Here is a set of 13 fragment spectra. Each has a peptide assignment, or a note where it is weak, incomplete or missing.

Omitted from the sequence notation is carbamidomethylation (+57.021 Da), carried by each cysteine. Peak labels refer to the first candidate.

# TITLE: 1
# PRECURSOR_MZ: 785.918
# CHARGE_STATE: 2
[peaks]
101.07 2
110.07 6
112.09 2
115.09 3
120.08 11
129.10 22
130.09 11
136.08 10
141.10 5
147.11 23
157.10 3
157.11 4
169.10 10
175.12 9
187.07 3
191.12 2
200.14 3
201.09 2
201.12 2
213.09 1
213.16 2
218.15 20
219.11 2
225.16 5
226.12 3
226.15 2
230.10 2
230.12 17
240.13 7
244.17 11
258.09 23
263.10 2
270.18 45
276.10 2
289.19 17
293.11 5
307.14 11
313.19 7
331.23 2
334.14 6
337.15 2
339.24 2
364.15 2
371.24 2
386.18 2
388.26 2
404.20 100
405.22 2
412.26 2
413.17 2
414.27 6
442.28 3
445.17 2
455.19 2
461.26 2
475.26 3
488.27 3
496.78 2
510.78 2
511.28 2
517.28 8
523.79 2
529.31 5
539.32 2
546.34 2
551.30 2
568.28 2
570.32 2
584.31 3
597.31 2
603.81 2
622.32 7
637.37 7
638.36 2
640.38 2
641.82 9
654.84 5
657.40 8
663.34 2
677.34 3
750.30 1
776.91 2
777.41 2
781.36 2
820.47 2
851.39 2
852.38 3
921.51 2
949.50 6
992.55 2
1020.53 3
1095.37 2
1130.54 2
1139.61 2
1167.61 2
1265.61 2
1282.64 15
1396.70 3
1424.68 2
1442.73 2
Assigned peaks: 147.11: y(1) | 218.15: y(2) | 289.19: y(3) | 622.32: y(6) | 371.24: b(3) | 442.28: b(4) | 529.31: b(5) | 657.40: b(6) | 820.47: b(7) | 949.50: b(8) | 475.26: b(8)^2 | 510.78: b(9)^2 | 1167.61: b(10) | 584.31: b(10)^2 | 1282.64: b(11) | 641.82: b(11)^2 | 677.34: b(12)^2 | 129.10: y(1)-H2O | 130.09: y(1)-NH3 | 200.14: y(2)-H2O | 201.12: y(2)-NH3 | 1396.70: y(13)-H2O | 640.38: b(6)-NH3 | 1265.61: b(11)-NH3 | 776.91: parent-H2O^2 | 777.41: parent-NH3^2 | 334.14: internal AFD | 364.15: internal YEA | 112.09: imm R-NH3 | 120.08: imm F | 136.08: imm Y | 511.28: b(9)^2 M+1
Matches:
1) RTLASKYEAFDAAK (prob. 99%)
Mods: none; Molecular formula: C70H111N19O22; Share of listed intensity explained: 35%; Measured neutral mass: 1569.821 Da; Stretches of unproven order: R1-L3

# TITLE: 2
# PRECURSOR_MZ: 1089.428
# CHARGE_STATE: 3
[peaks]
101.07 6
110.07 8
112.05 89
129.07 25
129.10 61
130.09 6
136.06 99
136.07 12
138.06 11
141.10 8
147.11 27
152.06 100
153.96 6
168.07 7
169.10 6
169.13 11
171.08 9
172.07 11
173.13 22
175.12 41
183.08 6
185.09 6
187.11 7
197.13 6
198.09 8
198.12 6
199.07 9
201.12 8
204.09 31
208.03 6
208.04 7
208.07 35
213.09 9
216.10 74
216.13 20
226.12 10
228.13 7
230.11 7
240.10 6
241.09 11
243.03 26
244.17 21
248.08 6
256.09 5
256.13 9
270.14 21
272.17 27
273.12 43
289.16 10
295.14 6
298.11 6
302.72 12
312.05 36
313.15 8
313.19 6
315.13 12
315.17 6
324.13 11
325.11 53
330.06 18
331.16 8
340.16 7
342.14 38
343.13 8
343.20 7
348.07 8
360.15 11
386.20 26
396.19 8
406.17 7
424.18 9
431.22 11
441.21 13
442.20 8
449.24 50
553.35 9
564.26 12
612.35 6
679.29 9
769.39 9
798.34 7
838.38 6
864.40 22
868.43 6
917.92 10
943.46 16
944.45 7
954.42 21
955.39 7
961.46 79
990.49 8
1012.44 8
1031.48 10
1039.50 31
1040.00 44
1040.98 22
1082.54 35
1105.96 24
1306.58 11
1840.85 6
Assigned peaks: 147.11: y(1) | 449.24: y(5) | 564.26: y(6) | 679.29: y(7) | 961.46: y(10) | 216.10: b(2) | 273.12: b(3) | 360.15: b(4) | 129.10: y(1)-H2O | 130.09: y(1)-NH3 | 216.13: y(2)-H2O | 431.22: y(5)-H2O | 838.38: y(17)-H3PO4^2 | 198.09: b(2)-H2O | 199.07: b(2)-NH3 | 256.09: b(3)-NH3 | 342.14: b(4)-H2O | 343.13: b(4)-NH3 | 441.21: b(5)-H2O | 442.20: b(5)-NH3 | 313.19: internal SKP | 331.16: internal GSVS | 136.07: imm Y
Matches:
1) TNGSVSS[+79.9663]LNGMDYSGS[+79.9663]EDESKPGKDDGTGSK (prob. 15%)
2) TNGSVSS[+79.9663]LNGMDYSGSEDES[+79.9663]KPGKDDGTGSK (prob. 15%)
3) TNGSVS[+79.9663]SLNGMDYSGS[+79.9663]EDESKPGKDDGTGSK (prob. 10%)
4) TNGSVSSLNGMDYS[+79.9663]GSEDES[+79.9663]KPGKDDGTGSK (prob. 10%)
Measured neutral mass: 3265.262 Da

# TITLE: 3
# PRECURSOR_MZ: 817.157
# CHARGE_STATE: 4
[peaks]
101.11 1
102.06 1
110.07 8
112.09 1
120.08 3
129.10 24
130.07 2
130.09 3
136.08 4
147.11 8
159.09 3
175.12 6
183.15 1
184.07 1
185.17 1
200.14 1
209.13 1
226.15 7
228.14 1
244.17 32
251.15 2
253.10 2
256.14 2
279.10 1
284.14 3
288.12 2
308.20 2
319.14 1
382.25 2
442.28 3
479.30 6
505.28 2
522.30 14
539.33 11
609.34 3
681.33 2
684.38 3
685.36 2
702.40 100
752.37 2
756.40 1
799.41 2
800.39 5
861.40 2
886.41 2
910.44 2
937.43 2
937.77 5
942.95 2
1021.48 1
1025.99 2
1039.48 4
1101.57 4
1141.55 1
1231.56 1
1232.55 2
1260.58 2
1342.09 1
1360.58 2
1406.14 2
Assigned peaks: 147.11: y(1) | 244.17: y(2) | 681.33: b(6) | 752.37: b(7) | 910.44: b(9) | 1039.48: b(10) | 1141.55: b(20)^2 | 861.40: b(22)^3 | 937.43: b(24)^3 | 129.10: y(1)-H2O | 130.09: y(1)-NH3 | 226.15: y(2)-H2O | 1021.48: b(10)-H2O | 101.11: a(1) | 288.12: internal GTE | 319.14: internal GNF | 102.06: imm E | 112.09: imm R-NH3 | 120.08: imm F | 136.08: imm Y | 159.09: imm W | 937.77: b(24)^3 M+1
Matches:
1) KYGNFAAGTEPWKEYGRPNDWNIDLVPK (prob. 90%)
Mods: none; Molecular formula: C151H217N39O43; Share of listed intensity explained: 35%; Measured neutral mass: 3264.599 Da; Stretches of unproven order: K1-A6, G8-T9, P11-D20, W21-N22, I23-D24, L25-V26

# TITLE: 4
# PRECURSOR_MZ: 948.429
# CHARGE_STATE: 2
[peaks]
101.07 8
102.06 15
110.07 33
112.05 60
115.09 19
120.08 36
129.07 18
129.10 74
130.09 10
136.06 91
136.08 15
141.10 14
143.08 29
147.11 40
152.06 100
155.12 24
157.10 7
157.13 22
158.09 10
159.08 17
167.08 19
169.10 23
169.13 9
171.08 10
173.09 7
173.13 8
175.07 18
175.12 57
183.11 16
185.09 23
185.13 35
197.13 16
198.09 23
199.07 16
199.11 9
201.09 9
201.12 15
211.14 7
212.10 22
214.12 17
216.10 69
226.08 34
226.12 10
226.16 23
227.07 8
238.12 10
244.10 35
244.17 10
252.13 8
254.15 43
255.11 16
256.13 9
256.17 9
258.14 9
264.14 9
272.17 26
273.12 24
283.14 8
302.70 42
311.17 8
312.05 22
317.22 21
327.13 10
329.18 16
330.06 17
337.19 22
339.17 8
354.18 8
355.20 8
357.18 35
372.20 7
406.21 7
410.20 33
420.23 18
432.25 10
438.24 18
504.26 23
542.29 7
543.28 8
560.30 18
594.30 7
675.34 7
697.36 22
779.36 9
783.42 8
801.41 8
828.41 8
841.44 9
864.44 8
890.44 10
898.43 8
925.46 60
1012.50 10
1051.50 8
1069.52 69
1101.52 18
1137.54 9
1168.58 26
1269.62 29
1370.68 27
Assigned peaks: 147.11: y(1) | 317.22: y(3) | 432.25: y(4) | 560.30: y(5) | 697.36: y(6) | 828.41: y(7) | 925.46: y(8) | 1012.50: y(9) | 1069.52: y(10) | 1168.58: y(11) | 1269.62: y(12) | 1370.68: y(13) | 175.07: b(2) | 129.10: y(1)-H2O | 130.09: y(1)-NH3 | 542.29: y(5)-H2O | 543.28: y(5)-NH3 | 1051.50: y(10)-H2O | 244.10: b(3)-H3PO4 | 357.18: b(4)-H3PO4 | 1101.52: b(12)-H3PO4 | 258.14: internal TVG | 101.07: imm Q | 110.07: imm H
Matches:
1) SSS[+79.9663]LATTVGSPMHQDGLK (prob. 90%)
2) S[+79.9663]SSLATTVGSPMHQDGLK (prob. 10%)
Mods: phosphorylation on S3; Molecular formula: C75H127N22O31PS; Share of listed intensity explained: 29%; Measured neutral mass: 1894.843 Da; Stretches of unproven order: S3-A5, G16-L17

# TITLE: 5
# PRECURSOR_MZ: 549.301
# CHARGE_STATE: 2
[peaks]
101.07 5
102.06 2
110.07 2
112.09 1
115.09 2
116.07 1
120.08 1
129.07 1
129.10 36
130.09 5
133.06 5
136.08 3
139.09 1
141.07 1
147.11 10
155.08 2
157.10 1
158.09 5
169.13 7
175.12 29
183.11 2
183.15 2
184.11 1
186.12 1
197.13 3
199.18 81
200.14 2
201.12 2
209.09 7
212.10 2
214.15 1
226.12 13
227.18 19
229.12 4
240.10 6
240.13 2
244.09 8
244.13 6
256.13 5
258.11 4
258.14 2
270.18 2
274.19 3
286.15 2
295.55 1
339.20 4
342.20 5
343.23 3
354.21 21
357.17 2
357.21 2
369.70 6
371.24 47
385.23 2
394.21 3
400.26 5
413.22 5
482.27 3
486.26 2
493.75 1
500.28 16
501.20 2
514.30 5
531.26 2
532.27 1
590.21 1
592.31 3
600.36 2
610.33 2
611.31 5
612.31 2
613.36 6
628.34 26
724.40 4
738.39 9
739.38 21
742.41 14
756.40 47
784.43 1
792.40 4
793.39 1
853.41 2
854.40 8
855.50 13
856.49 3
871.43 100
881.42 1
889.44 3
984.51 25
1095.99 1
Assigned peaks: 175.12: y(1) | 274.19: y(2) | 371.24: y(3) | 500.28: y(4) | 628.34: y(5) | 756.40: y(6) | 871.43: y(7) | 984.51: y(8) | 227.18: b(2) | 342.20: b(3) | 158.09: y(1)-NH3 | 354.21: y(3)-NH3 | 482.27: y(4)-H2O | 610.33: y(5)-H2O | 611.31: y(5)-NH3 | 738.39: y(6)-H2O | 739.38: y(6)-NH3 | 369.70: y(6)-H2O^2 | 853.41: y(7)-H2O | 854.40: y(7)-NH3 | 199.18: a(2) | 169.13: internal PV-CO | 197.13: internal PV | 201.12: internal LD-CO | 229.12: internal LD | 240.10: internal QE-H2O | 244.09: internal DQ | 258.11: internal QE | 357.17: internal LDQ | 501.20: internal DQQE | 101.07: imm Q | 102.06: imm E | 112.09: imm R-NH3
Matches:
1) ILDQQEPVR (prob. 99%)
Mods: none; Molecular formula: C47H80N14O16; Share of listed intensity explained: 71%; Measured neutral mass: 1096.587 Da; Stretches of unproven order: none

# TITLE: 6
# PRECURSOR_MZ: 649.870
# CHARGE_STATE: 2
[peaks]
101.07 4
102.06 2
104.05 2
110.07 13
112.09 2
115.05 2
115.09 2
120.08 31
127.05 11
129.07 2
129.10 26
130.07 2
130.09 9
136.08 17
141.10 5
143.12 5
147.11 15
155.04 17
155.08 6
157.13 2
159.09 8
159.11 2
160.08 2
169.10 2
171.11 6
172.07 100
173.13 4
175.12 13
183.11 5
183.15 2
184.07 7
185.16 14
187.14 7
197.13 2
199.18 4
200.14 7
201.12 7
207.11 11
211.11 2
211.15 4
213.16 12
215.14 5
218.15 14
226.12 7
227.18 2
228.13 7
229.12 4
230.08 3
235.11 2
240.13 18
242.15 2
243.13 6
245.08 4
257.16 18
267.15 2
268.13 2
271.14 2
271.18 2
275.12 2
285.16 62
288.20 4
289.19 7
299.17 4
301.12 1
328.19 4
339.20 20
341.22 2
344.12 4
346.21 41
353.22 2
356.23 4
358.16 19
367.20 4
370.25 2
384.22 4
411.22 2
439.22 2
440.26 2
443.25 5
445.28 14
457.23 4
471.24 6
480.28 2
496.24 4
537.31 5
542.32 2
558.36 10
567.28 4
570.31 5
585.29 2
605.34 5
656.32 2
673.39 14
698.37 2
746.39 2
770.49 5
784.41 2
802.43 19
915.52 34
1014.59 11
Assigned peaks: 147.11: y(1) | 218.15: y(2) | 289.19: y(3) | 346.21: y(4) | 445.28: y(5) | 558.36: y(6) | 673.39: y(7) | 802.43: y(8) | 915.52: y(9) | 1014.59: y(10) | 172.07: b(2) | 285.16: b(3) | 384.22: b(4) | 129.10: y(1)-H2O | 130.09: y(1)-NH3 | 200.14: y(2)-H2O | 201.12: y(2)-NH3 | 271.18: y(3)-H2O | 784.41: y(8)-H2O | 155.04: b(2)-NH3 | 267.15: b(3)-H2O | 268.13: b(3)-NH3 | 367.20: b(4)-NH3 | 480.28: b(5)-NH3 | 257.16: a(3) | 356.23: a(4) | 101.07: internal GA-CO | 129.07: internal GA | 185.16: internal LV-CO | 213.16: internal LV | 215.14: internal LE-CO | 228.13: internal NL | 229.12: internal DL | 243.13: internal LE | 245.08: internal ED | 299.17: internal VGAA | 328.19: internal DLV | 341.22: internal LVGA | 358.16: internal LED | 457.23: internal VLED | 471.24: internal LEDL | 102.06: imm E
Matches:
1) GNLVLEDLVGAAK (prob. 99%)
Mods: none; Molecular formula: C57H99N15O19; Share of listed intensity explained: 65%; Measured neutral mass: 1297.725 Da; Stretches of unproven order: G1-N2

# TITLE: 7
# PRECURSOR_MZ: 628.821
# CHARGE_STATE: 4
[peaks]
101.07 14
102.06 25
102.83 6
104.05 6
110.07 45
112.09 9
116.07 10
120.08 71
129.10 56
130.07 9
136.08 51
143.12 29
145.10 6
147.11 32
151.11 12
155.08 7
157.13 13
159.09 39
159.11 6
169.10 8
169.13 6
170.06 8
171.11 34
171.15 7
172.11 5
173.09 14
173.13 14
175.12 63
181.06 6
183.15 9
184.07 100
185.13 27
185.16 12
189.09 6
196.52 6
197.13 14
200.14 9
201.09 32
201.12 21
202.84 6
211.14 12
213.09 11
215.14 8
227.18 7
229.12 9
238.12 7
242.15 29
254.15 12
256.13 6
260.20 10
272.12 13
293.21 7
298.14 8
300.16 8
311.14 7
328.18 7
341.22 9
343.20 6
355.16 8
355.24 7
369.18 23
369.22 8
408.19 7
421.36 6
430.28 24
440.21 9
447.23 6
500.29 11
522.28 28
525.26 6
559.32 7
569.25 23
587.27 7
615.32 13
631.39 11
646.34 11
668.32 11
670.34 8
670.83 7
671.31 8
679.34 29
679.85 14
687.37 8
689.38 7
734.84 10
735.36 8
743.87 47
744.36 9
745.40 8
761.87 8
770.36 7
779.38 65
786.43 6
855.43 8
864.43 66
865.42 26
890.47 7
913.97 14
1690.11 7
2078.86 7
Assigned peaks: 175.12: y(1) | 430.28: y(4) | 559.32: y(5) | 687.37: y(6) | 522.28: y(9)^2 | 615.32: y(11)^2 | 679.34: y(12)^2 | 743.87: y(13)^2 | 779.38: y(14)^2 | 864.43: y(16)^2 | 913.97: y(17)^2 | 587.27: b(6) | 670.83: y(12)-NH3^2 | 855.43: y(16)-H2O^2 | 298.14: b(3)-H2O | 369.18: b(4)-H2O | 569.25: b(6)-H2O | 668.32: b(7)-H2O | 102.06: a(1) | 189.09: a(2) | 242.15: internal GLA | 272.12: internal AEA | 300.16: internal VAE | 341.22: internal VGLA | 101.07: imm Q | 112.09: imm R-NH3
Matches:
1) ESVAEAVVGLAEQADREAQEALAR (prob. 98%)
Mods: none; Molecular formula: C104H174N32O40; Share of listed intensity explained: 34%; Measured neutral mass: 2511.255 Da; Stretches of unproven order: E1-A6, G9-L10, A14-D15, R16-A18, A21-A23

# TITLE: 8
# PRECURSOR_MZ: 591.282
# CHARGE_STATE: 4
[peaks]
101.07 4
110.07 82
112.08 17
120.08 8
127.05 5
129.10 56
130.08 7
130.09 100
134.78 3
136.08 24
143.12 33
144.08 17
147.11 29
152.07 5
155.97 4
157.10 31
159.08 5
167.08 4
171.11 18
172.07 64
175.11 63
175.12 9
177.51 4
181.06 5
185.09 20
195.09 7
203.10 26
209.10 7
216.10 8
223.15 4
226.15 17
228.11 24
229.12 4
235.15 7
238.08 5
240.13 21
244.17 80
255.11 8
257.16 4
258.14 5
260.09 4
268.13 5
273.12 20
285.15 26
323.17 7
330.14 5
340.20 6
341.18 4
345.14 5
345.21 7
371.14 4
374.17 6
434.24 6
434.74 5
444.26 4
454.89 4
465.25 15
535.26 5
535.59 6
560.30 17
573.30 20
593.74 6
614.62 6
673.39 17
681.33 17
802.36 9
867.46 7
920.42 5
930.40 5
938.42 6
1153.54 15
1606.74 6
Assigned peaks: 147.11: y(1) | 244.17: y(2) | 345.21: y(3) | 560.30: y(5) | 673.39: y(6) | 867.46: y(8) | 434.24: y(8)^2 | 1153.54: y(11) | 681.33: y(13)^2 | 535.26: y(16)^3 | 938.42: y(19)^2 | 203.10: b(2) | 374.17: b(4) | 129.10: y(1)-H2O | 130.09: y(1)-NH3 | 226.15: y(2)-H2O | 185.09: b(2)-H2O | 175.11: a(2) | 143.12: internal GI-CO | 144.08: internal NG-CO | 159.08: internal GT | 171.11: internal GI | 172.07: internal NG | 195.09: internal GH | 209.10: internal AH | 216.10: internal TN | 255.11: internal TNG-H2O | 273.12: internal TNG | 285.15: internal NGI | 330.14: internal GTNG | 110.07: imm H | 535.59: y(16)^3 M+1
Matches:
1) TTNGINGTNGAHANGDGHINTTPK (prob. 99%)
Mods: none; Molecular formula: C95H152N34O37; Share of listed intensity explained: 71%; Measured neutral mass: 2361.099 Da; Stretches of unproven order: N3-G4, N6-T8, N9-A11, H12-A13, N14-D16, G17-H18, N20-T21

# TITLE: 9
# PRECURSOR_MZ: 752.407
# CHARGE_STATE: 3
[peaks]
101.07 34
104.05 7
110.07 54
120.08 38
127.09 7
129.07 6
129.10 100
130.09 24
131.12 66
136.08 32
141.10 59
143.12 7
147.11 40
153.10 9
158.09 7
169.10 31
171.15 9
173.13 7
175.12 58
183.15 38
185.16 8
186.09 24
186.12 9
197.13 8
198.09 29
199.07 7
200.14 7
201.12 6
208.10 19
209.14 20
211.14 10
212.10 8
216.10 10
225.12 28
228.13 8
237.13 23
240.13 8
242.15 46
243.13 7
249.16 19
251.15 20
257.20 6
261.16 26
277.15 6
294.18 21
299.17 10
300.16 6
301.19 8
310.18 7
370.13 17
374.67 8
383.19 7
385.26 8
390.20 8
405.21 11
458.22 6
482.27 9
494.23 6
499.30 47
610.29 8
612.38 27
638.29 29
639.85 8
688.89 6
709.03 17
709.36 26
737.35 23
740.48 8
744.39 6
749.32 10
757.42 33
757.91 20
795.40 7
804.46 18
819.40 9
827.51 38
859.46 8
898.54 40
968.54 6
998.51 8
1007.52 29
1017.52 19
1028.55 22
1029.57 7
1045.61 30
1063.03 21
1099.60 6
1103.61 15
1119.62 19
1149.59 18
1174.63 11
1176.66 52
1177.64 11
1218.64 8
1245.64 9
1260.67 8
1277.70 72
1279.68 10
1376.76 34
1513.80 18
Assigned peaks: 147.11: y(1) | 310.18: y(2) | 1176.66: y(10) | 1277.70: y(11) | 1376.76: y(12) | 688.89: y(12)^2 | 757.42: y(13)^2 | 1007.52: y(19)^2 | 242.15: b(2) | 299.17: b(3) | 129.10: y(1)-H2O | 130.09: y(1)-NH3 | 1260.67: y(11)-NH3 | 998.51: y(19)-H2O^2 | 225.12: b(2)-NH3 | 300.16: internal GEI | 405.21: internal LQY | 101.07: imm Q | 110.07: imm H | 120.08: imm F | 136.08: imm Y
Matches:
1) IQGSGGEIHVTGPAFRPLQYK (prob. 90%)
Mods: none; Molecular formula: C102H159N29O29; Share of listed intensity explained: 35%; Measured neutral mass: 2254.199 Da; Stretches of unproven order: I1-Q2, S4-I8, G12-Q19

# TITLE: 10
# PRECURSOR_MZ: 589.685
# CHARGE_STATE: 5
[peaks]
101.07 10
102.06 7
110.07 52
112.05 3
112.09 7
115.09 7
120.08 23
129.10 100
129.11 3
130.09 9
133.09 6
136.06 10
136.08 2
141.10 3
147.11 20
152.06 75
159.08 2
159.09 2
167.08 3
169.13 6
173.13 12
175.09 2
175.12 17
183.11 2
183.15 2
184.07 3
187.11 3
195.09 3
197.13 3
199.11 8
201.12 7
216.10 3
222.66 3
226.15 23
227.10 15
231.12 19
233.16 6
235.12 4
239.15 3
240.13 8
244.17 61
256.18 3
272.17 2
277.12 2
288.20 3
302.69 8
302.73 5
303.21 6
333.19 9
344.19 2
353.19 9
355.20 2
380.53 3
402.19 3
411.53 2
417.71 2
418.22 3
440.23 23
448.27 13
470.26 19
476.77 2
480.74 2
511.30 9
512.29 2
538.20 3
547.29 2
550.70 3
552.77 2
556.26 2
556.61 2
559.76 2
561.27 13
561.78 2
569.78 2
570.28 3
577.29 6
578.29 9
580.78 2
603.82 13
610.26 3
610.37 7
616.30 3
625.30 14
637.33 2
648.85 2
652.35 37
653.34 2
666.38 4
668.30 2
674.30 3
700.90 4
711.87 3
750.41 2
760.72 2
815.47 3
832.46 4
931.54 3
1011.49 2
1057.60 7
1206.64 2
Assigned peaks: 147.11: y(1) | 244.17: y(2) | 187.11: y(3)^2 | 470.26: y(4) | 666.38: y(6) | 578.29: y(10)^2 | 256.18: b(2) | 538.20: b(4) | 402.19: b(6)^2 | 610.26: b(10)^2 | 674.30: b(11)^2 | 129.10: y(1)-H2O | 130.09: y(1)-NH3 | 226.15: y(2)-H2O | 355.20: y(3)-H2O | 832.46: y(8)-H3PO4 | 1057.60: y(10)-H3PO4 | 569.78: y(10)-NH3^2 | 700.90: y(13)-H3PO4^2 | 239.15: b(2)-NH3 | 120.08: b(2)-NH3^2 | 440.23: b(4)-H3PO4 | 577.29: b(5)-H3PO4 | 353.19: b(6)-H3PO4^2 | 417.71: b(7)-H3PO4^2 | 561.27: b(10)-H3PO4^2 | 625.30: b(11)-H3PO4^2 | 129.11: a(1) | 344.19: internal SQK | 101.07: imm Q | 102.06: imm E | 110.07: imm H | 112.09: imm R-NH3
Matches:
1) RVS[+79.9663]DHKEESAQVSQKPKPS[+79.9663]PVPEPK (prob. 98%)
Mods: phosphorylation on S3 and phosphorylation on S19; Molecular formula: C120H200N36O46P2; Share of listed intensity explained: 52%; Measured neutral mass: 2943.389 Da; Stretches of unproven order: R1-V2, S3-D4, H5-K6, E7-A10, V12-K15, P16-S19, P20-V21

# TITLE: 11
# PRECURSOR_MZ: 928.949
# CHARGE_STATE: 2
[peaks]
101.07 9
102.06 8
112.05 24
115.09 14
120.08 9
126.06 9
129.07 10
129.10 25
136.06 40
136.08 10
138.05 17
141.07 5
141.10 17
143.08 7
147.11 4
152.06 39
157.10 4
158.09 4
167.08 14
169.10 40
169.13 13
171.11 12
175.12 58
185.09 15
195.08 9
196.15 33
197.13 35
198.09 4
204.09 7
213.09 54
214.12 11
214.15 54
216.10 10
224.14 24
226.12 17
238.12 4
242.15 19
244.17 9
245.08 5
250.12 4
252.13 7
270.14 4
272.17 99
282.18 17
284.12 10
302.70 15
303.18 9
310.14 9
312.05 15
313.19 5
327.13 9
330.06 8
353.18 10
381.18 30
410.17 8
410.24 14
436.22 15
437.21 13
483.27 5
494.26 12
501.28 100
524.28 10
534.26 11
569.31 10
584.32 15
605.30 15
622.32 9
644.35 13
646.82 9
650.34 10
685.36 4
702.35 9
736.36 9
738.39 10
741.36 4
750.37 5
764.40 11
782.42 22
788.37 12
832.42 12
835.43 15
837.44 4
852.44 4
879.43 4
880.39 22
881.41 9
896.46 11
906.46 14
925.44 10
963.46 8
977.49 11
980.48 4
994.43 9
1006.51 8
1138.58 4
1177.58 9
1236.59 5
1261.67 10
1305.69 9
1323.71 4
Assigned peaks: 175.12: y(1) | 303.18: y(2) | 501.28: y(4) | 880.39: y(7) | 994.43: y(8) | 242.15: b(2) | 622.32: b(6) | 158.09: y(1)-NH3 | 483.27: y(4)-H2O | 584.32: y(5)-H3PO4 | 685.36: y(6)-H3PO4 | 782.42: y(7)-H3PO4 | 896.46: y(8)-H3PO4 | 1305.69: y(12)-H3PO4 | 224.14: b(2)-H2O | 436.22: b(4)-H2O | 437.21: b(4)-NH3 | 534.26: b(5)-NH3 | 605.30: b(6)-NH3 | 101.07: a(1) | 214.15: a(2) | 282.18: internal PAL | 284.12: internal DPA | 310.14: internal PDP | 313.19: internal ALQ | 381.18: internal PDPA | 410.24: internal PALQ | 494.26: internal PDPAL | 524.28: internal PALQN
Matches:
1) QLPDPALQNPTT[+79.9663]PTQR (prob. 95%)
Mods: phosphorylation on T12; Molecular formula: C76H126N23O29P; Share of listed intensity explained: 37%; Measured neutral mass: 1855.883 Da; Stretches of unproven order: Q1-L2, P3-A6, L7-Q8, P10-T12, P13-T14

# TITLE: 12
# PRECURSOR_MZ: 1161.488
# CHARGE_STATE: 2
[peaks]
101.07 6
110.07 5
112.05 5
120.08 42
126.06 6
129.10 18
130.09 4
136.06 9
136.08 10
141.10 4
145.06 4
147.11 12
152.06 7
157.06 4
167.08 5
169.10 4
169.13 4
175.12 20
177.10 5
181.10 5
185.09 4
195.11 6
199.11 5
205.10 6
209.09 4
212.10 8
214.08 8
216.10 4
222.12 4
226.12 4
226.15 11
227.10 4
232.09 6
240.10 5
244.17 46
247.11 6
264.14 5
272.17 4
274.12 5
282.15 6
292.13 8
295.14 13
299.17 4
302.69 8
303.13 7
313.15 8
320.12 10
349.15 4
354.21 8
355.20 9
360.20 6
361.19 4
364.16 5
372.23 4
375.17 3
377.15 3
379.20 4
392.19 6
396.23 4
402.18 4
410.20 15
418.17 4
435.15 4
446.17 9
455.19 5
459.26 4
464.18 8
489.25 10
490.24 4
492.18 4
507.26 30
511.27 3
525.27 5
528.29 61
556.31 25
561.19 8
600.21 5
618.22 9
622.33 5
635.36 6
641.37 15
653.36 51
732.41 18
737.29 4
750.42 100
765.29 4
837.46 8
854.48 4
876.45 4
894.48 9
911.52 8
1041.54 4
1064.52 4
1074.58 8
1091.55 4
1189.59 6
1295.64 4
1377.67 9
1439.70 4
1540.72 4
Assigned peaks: 175.12: y(1) | 360.20: y(3) | 528.29: y(5) | 641.37: y(6) | 854.48: y(8) | 911.52: y(9) | 1074.58: y(10) | 1189.59: y(11) | 1377.67: y(13) | 1540.72: y(14) | 232.09: b(3) | 303.13: b(4) | 511.27: y(5)-NH3 | 837.46: y(8)-NH3 | 894.48: y(9)-NH3 | 157.06: b(2)-H2O | 214.08: b(3)-H2O | 216.10: internal SGA | 226.12: internal PAG | 375.17: internal PNY | 101.07: imm Q | 136.08: imm Y
Matches:
1) SSGAST[+79.9663]PNYGMDYGNVLPAGQR (prob. 70%)
2) SSGAS[+79.9663]TPNYGMDYGNVLPAGQR (prob. 15%)
Measured neutral mass: 2320.961 Da

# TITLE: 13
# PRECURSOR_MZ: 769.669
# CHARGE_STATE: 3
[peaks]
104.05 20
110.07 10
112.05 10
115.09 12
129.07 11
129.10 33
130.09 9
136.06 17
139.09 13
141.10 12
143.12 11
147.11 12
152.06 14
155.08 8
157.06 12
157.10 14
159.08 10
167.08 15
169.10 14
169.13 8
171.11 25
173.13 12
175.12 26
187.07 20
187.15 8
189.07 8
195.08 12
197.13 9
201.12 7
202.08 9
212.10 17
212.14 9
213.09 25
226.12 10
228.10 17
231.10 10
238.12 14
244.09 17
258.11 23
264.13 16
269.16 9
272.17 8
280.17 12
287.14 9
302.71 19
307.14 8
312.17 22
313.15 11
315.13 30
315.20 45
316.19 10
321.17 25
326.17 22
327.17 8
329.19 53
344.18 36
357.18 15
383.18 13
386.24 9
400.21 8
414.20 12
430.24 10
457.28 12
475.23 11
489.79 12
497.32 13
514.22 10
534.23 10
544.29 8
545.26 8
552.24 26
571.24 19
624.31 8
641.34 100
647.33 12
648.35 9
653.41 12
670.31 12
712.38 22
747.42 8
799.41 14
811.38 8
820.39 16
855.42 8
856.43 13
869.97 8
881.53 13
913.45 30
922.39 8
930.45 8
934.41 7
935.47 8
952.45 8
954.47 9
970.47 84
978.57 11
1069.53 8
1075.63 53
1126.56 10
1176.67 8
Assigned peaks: 175.12: y(1) | 329.19: y(3) | 430.24: y(4) | 544.29: y(5) | 641.34: y(6) | 321.17: y(6)^2 | 712.38: y(7) | 799.41: y(8) | 400.21: y(8)^2 | 856.43: y(9) | 913.45: y(10) | 970.47: y(11) | 1069.53: y(12) | 1126.56: y(13) | 820.39: y(18)^2 | 312.17: y(3)-NH3 | 264.13: y(5)-NH3^2 | 624.31: y(6)-NH3 | 952.45: y(11)-H2O | 811.38: y(18)-H2O^2 | 157.06: b(2)-H2O | 228.10: b(3)-H2O | 315.13: b(4)-H2O | 202.08: internal GGS | 313.15: internal PNT | 514.22: internal PPMGM | 571.24: internal PPMGMG | 104.05: imm M
Matches:
1) SSASS[+79.9663]PAPPMGMGVGGGSAPNTPGR (prob. 40%)
2) SS[+79.9663]ASSPAPPMGMGVGGGSAPNTPGR (prob. 25%)
3) SSAS[+79.9663]SPAPPMGMGVGGGSAPNTPGR (prob. 20%)
4) S[+79.9663]SASSPAPPMGMGVGGGSAPNTPGR (prob. 15%)
Measured neutral mass: 2305.985 Da

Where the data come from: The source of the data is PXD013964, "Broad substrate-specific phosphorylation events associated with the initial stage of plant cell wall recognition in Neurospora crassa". Sample: Neurospora crassa. Proteolysis was carried out with trypsin. The mass spectrometer used for acquisition was Q Exactive.